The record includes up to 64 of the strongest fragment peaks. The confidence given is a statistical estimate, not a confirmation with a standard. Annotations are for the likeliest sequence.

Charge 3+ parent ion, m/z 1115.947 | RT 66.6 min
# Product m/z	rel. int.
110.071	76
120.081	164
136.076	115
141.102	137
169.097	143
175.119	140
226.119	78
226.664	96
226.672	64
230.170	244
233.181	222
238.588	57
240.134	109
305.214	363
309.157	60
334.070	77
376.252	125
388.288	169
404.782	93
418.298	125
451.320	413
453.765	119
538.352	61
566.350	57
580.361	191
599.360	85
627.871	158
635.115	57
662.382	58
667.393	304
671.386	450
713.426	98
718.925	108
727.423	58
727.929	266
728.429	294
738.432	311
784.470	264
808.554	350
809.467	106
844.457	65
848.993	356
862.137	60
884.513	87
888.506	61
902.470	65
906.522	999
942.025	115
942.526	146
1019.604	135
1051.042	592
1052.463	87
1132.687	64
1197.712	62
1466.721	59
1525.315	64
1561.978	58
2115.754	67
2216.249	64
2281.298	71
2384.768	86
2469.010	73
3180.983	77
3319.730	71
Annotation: {"136.08": "imm(Y)", "141.10": "internal PA-CO", "169.10": "internal PA", "240.13": "internal PAA", "305.21": "intact tag", "334.07": "internal DCD", "376.25": "b1", "404.78": "b2^2+", "451.32": "y1", "453.77": "y6^2+", "580.36": "y2", "599.36": "b5^2+", "627.87": "b6^2+", "662.38": "b7-H2O^2+", "667.39": "y3", "671.39": "b7^2+", "718.93": "b8-H2O^2+", "727.93": "b8^2+", "728.43": "b8^2+ isotope", "738.43": "y4", "784.47": "b9^2+", "808.55": "b2", "809.47": "y5", "848.99": "b10^2+", "884.51": "b11^2+", "888.51": "y6-H2O", "906.52": "y6", "942.03": "b12^2+", "942.53": "b12^2+ isotope", "1019.60": "y7", "1051.04": "b14^2+", "1132.69": "y8", "1197.71": "b5"}
Assignment: [+304.2071]-AK[+304.2071]PYEGSILEADCDILIPAASEK[+304.2071]
Certainty: 99%
Not ruled out: none found
Modified residues: a TMTpro tag on the N-terminus, a TMTpro tag on K2 and a TMTpro tag on K23
Chemical formula: C131[13C]21H248N28[15N]6O46S
Explained intensity: 72%
Cleavages seen: 19 of 22
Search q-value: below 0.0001
Protein's organism: Homo sapiens
Observed mass: 3344.819 Da
Residues whose order the peaks leave open: P3-E5, C13-D14

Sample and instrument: The sample material stems from Homo sapiens. Sample conditions: strain: LNCaP; material: nuclear lysate. Protease for the digest: trypsin. Run on Orbitrap Exploris 480, fragmented with HCD.